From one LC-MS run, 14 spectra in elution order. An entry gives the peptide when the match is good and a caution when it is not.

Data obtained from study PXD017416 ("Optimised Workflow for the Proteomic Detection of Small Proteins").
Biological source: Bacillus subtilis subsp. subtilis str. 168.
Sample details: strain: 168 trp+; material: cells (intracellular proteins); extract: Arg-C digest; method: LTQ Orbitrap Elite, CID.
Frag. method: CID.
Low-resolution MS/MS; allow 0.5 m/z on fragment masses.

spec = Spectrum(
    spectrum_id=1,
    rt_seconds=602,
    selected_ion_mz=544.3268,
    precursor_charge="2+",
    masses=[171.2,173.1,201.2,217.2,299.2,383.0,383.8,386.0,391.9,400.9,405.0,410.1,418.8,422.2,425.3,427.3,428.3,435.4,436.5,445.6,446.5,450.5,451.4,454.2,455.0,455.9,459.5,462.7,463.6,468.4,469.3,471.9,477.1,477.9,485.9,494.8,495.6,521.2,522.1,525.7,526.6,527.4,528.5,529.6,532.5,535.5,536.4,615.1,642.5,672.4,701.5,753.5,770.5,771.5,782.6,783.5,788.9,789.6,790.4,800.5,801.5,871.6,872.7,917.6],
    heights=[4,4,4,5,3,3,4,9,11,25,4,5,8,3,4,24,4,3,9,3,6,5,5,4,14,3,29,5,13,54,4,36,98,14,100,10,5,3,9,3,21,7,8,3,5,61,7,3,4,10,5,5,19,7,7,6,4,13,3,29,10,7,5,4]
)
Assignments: nothing assigned
Candidate peptides: not identified

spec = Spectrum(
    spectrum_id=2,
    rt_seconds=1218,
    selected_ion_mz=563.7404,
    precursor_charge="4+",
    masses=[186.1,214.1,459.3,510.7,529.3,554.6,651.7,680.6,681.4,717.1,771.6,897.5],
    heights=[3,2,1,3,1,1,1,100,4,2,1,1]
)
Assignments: nothing assigned
Candidate peptides: none found

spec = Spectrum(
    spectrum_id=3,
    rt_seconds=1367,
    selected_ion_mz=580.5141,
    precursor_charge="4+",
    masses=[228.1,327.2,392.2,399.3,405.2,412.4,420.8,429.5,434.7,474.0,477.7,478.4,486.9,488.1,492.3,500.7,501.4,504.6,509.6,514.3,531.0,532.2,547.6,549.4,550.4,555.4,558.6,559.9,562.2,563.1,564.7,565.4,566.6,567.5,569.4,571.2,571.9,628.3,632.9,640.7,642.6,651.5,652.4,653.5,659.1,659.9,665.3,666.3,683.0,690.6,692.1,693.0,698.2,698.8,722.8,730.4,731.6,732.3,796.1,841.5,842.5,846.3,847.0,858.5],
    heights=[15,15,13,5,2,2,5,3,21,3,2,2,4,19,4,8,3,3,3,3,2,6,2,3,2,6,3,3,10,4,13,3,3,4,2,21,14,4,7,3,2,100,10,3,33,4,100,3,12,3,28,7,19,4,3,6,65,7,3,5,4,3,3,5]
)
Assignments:
399.3,y3
651.5,y11^2+
434.7,y11^3+
731.6,y12^2+
488.1,y12^3+
564.7,y14^3+
665.3,y17^3+
698.2,y18^3+
228.1,b2
327.2,b3
628.3,b6
858.5,b8
659.1,y17-H2O^3+
692.1,y18-H2O^3+
Candidate peptides:
#1 LNVPGM[+15.9949]TEC[+57.0215]PSC[+57.0215]GEMKLSHR [fairly confident]
Modified residues: oxidation on M6, carbamidomethylation on C9 and carbamidomethylation on C12
Explained intensity: 65%
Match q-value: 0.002
Residues the ladder does not order: L1-N2, P4-M6, T7-E8, P10-L17, S18-R20

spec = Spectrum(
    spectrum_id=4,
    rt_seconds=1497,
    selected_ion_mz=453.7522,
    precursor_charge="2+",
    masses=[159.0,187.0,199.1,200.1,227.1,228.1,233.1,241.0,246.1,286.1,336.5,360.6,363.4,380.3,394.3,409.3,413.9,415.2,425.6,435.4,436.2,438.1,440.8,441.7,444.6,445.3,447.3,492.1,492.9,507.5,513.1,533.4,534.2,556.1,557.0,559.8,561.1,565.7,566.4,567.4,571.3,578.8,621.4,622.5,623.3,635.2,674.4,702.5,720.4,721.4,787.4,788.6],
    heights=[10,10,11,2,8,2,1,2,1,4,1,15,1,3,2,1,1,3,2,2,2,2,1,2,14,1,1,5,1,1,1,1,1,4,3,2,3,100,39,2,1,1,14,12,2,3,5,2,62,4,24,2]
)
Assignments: nothing assigned
Candidate peptides: no reliable match

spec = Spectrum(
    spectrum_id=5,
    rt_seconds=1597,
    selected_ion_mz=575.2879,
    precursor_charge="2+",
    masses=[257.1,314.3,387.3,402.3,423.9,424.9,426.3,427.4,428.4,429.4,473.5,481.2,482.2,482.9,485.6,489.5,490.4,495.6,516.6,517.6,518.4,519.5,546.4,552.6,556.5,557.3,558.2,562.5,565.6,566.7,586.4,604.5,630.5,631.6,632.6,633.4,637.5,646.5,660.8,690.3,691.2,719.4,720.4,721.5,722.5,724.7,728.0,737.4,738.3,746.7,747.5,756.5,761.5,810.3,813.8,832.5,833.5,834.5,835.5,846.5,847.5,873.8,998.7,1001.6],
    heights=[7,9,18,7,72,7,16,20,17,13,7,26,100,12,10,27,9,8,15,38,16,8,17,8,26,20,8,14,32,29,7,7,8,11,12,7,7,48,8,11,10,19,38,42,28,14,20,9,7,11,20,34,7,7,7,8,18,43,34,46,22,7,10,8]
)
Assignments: nothing assigned
Candidate peptides: none found

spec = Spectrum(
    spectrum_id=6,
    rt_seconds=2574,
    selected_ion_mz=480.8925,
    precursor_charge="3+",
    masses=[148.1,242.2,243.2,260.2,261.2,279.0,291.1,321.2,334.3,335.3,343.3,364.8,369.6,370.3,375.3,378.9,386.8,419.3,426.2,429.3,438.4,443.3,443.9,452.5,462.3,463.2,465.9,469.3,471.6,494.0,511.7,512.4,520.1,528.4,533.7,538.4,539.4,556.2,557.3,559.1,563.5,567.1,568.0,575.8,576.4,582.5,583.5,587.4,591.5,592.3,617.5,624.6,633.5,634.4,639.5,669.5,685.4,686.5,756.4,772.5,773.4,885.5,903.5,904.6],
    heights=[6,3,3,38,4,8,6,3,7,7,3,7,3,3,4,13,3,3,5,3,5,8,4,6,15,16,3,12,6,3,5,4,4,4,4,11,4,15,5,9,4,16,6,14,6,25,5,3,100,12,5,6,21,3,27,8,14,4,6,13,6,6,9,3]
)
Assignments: nothing assigned
Candidate peptides: no confident match

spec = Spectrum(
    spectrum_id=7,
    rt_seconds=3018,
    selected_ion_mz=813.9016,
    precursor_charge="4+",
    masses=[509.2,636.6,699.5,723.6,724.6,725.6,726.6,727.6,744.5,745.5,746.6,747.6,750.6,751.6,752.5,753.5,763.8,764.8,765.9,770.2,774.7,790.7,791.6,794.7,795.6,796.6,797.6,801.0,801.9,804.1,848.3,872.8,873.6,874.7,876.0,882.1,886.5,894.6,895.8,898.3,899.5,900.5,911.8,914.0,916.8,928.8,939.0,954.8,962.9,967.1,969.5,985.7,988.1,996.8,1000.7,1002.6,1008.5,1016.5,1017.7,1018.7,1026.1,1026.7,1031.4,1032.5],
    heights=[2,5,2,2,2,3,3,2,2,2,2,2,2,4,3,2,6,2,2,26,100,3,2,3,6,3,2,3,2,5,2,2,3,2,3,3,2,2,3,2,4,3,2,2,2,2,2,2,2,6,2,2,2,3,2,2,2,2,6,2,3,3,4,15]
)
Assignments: nothing assigned
Candidate peptides: no reliable match

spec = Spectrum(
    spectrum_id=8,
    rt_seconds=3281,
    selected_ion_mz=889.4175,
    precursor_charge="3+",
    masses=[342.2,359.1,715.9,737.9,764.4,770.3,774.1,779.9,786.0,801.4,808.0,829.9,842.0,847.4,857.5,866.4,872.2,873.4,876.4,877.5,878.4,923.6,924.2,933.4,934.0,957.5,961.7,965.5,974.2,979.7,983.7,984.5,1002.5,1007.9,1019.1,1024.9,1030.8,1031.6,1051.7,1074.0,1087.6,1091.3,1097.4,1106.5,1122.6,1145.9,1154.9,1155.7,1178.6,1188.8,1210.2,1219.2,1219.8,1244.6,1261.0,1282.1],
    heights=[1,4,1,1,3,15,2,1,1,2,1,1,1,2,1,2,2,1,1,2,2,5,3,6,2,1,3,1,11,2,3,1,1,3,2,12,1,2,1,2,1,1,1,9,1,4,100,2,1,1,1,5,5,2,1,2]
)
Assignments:
774.1,y13^2+
866.4,y15^2+
923.6,y16^2+
974.2,y17^2+
1024.9,y18^2+
1106.5,y19^2+
1154.9,y20^2+
770.3,y20^3+
1219.2,y21^2+
359.1,b3
983.7,b17^2+
1031.6,b18-H2O^2+
Candidate peptides:
#1 NDEPYTTDAINEITEQMNQLAKK [fairly confident]
Modified residues: none
Explained intensity: 68%
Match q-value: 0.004
Residues the ladder does not order: N1-D2, A9-I10, N11-M17, N18-K23

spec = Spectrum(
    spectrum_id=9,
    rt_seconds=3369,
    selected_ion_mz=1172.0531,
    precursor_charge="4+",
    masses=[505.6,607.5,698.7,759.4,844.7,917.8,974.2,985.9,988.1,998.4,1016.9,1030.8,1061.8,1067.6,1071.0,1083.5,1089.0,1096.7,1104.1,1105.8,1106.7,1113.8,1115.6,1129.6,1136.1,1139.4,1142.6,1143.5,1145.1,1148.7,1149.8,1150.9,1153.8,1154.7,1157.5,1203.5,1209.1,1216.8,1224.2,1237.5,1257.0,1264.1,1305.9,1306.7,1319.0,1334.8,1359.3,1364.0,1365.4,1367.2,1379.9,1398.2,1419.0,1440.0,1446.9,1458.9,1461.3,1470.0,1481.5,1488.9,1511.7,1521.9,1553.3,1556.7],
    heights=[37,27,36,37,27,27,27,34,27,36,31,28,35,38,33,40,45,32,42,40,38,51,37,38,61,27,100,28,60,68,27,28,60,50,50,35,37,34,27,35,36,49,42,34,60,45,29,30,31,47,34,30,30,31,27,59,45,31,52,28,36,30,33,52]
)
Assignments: nothing assigned
Candidate peptides: not identified

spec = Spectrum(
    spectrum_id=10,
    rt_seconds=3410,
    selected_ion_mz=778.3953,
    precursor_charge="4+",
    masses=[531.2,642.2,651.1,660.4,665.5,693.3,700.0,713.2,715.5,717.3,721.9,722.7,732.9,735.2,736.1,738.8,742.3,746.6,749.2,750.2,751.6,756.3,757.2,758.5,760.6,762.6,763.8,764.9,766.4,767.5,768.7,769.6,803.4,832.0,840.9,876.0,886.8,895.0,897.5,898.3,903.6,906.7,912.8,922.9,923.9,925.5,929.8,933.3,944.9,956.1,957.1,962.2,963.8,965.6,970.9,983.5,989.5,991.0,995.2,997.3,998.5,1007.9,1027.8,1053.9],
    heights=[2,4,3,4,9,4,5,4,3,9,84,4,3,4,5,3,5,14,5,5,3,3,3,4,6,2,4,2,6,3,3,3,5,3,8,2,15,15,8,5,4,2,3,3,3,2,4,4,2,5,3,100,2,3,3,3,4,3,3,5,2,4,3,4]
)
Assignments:
660.4,y6
897.5,y16^2+
840.9,y23^3+
886.8,y24^3+
Candidate peptides:
#1 GAVPEHLTSLIAKMEEMGVTIKDEGEGLR [fairly confident]
Modified residues: none
Explained intensity: 8%
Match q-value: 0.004
Residues the ladder does not order: G1-E5, L7-K13, M14-D23, E24-R29

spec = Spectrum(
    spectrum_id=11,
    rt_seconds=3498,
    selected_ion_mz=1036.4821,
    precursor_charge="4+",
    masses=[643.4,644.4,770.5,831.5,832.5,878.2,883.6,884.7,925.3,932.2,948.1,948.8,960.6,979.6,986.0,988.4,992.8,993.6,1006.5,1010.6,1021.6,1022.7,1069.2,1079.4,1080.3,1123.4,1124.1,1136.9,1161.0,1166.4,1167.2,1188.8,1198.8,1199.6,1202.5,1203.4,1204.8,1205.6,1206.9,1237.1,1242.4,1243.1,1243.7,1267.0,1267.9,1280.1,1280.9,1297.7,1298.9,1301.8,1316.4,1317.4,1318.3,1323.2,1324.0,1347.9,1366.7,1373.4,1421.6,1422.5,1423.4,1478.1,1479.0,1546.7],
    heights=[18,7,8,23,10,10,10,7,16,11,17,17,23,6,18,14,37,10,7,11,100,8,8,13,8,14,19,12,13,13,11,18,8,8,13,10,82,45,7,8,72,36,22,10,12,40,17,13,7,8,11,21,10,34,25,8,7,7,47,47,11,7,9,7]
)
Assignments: nothing assigned
Candidate peptides: not identified

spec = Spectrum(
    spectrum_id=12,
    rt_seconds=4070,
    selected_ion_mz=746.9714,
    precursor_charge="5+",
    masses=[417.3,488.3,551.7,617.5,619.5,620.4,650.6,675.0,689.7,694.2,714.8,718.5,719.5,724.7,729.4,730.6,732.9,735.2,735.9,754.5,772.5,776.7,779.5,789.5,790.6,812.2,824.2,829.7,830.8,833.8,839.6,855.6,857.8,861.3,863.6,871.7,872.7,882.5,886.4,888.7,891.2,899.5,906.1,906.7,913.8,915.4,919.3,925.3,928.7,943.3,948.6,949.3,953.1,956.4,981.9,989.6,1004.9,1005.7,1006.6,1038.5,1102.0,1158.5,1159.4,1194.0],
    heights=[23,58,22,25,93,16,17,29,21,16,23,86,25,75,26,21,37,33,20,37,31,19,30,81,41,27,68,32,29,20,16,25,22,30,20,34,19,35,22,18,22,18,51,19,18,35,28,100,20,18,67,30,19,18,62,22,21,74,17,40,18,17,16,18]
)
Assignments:
417.3,y3
488.3,y4
619.5,y5
718.5,y6
789.5,y7
888.7,y8
829.7,y16^2+
989.6,b10
617.5,b12^2+
675.0,b13^2+
1102.0,b21^2+
735.2,b21^3+
1194.0,b23^2+
882.5,b25^3+
906.1,b26^3+
981.9,b29^3+
1038.5,b31^3+
724.7,b14^2+ or y21^3+
620.4,y5 isotope
719.5,y6 isotope
790.6,y7 isotope
Candidate peptides:
#1 GMAEMQKGGVIMDVINAEQAKIAEEAGAVAVMALER [confident]
Modified residues: none
Explained intensity: 42%
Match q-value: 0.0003
Residues the ladder does not order: G1-V10, I11-M12, V14-A20, I22-A23, G27-A28, L34-R36

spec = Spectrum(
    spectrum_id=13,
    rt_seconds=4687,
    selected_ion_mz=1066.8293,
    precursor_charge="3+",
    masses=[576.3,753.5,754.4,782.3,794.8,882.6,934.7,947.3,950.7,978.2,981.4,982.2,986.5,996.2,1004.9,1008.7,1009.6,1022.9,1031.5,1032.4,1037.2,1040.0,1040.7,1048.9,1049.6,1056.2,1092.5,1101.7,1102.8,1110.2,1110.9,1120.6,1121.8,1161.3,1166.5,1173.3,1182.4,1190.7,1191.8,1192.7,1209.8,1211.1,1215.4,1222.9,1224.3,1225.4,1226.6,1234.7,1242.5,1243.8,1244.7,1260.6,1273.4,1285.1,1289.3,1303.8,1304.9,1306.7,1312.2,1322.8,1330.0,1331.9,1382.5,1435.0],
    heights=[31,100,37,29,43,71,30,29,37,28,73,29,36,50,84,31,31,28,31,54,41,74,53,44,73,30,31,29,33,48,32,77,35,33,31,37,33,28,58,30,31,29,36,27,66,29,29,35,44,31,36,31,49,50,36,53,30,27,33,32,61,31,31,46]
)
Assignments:
576.3,y5
1260.6,y11
1331.9,y12
947.3,y17^2+
1004.9,y18^2+
1040.0,y19^2+
1161.3,y21^2+
1120.6,b9
1306.7,b11
934.7,b16^2+
1312.2,b23^2+
1121.8,b9 isotope
Candidate peptides:
#1 EIYETLEEIADSC[+57.0215]QSVANNLETIIMKNA [fairly confident]
Modified residues: carbamidomethylation on C13
Explained intensity: 20%
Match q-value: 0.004
Residues the ladder does not order: E1-E7, E8-I9, S12-V16, N18-I23, I24-A28

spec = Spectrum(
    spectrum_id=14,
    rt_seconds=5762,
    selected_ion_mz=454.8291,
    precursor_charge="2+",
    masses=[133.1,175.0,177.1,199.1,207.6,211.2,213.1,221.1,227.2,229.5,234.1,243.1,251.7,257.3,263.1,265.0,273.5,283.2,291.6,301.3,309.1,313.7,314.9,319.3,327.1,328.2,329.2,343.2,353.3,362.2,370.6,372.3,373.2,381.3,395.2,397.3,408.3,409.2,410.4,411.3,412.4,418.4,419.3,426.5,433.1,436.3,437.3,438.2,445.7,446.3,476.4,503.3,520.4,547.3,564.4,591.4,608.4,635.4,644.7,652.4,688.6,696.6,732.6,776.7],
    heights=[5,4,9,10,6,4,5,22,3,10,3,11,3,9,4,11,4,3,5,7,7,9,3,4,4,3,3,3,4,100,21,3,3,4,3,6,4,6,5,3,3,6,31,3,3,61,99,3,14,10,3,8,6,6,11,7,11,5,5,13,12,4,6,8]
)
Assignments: nothing assigned
Candidate peptides: no reliable match